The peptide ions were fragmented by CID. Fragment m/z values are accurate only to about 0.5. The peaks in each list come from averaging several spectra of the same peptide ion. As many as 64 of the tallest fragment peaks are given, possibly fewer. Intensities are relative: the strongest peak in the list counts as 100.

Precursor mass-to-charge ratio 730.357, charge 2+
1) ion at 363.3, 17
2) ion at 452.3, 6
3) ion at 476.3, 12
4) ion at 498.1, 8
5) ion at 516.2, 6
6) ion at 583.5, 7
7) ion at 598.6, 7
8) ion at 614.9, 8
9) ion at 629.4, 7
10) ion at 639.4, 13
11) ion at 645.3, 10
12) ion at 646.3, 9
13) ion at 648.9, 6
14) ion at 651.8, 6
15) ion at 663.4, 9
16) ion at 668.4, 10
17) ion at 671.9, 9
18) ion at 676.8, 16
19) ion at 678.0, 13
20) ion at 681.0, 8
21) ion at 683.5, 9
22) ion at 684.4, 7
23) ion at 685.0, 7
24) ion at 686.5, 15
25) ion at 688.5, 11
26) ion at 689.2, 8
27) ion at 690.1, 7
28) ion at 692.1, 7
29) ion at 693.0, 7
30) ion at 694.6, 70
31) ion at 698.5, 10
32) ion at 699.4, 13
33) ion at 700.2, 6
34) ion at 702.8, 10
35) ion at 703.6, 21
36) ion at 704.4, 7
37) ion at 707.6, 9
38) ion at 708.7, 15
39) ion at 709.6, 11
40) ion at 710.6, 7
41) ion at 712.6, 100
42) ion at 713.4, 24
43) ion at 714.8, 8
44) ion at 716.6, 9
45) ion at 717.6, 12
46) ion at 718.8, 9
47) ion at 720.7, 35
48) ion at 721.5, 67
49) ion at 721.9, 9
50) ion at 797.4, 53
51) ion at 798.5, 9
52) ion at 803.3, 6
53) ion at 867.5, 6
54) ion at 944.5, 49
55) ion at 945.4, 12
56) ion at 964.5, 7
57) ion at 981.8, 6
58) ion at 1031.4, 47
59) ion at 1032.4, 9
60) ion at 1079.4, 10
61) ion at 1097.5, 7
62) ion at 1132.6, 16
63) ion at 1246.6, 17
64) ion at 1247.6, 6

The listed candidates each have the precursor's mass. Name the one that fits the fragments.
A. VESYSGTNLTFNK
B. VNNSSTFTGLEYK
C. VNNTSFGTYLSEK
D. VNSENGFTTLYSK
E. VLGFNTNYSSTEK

Answer: C

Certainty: 99%
Peaks accounted for:
ion	m/z
y3	363.3
y4	476.3
y5	639.4
b6-H2O	645.3
b6	663.4
y12^2	681.0
parent-H2O^2	721.5
y7	797.4
y7+i	798.5
b8-H2O	803.3
y8	944.5
y8+i	945.4
y9	1031.4
y9+i	1032.4
b10	1097.5
y10	1132.6
y11	1246.6
y11+i	1247.6